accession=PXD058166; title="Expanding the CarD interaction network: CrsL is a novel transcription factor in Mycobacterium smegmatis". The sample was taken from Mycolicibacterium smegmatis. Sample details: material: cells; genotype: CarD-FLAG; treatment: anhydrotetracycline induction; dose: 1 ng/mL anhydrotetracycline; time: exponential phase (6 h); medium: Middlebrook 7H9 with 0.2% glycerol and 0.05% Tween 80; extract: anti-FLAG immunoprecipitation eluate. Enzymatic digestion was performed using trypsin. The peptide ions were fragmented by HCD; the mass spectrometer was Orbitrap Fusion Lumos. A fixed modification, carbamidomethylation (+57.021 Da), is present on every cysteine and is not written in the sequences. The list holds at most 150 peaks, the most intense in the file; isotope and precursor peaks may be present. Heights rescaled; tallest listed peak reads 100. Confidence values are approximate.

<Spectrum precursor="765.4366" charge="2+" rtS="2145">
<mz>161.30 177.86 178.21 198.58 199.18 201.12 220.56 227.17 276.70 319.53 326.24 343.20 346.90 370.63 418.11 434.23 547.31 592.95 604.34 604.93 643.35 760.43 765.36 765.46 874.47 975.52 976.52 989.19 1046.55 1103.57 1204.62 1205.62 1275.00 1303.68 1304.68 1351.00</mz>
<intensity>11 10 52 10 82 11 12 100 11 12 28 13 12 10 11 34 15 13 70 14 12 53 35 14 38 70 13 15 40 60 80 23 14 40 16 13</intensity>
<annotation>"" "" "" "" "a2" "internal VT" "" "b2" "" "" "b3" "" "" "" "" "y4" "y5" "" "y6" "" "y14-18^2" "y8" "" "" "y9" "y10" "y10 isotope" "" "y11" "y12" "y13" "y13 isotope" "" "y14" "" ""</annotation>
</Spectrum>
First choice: IIVTGATNGVGLGTTR, probability 99%
PTMs: none; Formula: C65H116N20O22; Mass error: +0.9 ppm; Explained intensity: 72%; Bond coverage: 10 of 15; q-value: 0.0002; Organism: Mycolicibacterium smegmatis